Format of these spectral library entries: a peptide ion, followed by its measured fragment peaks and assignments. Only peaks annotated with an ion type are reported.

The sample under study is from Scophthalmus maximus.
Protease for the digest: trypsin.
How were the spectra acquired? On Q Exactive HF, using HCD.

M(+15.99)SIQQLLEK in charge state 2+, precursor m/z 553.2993
129.102: 490 y1-H2O
130.087: 294 y1-NH3
147.113: 662 y1
207.081: 275 a2
235.076: 436 b2
258.145: 307 y2-H2O
276.158: 324 y2
348.163: 331 b3
389.239: 278 y3
502.323: 266 y4
521.303: 261 parent-CH4SO 2+
741.410: 431 y6-NH3
758.440: 999 y6
871.536: 403 y7
958.559: 268 y8
Confidence in the match: confident, 99%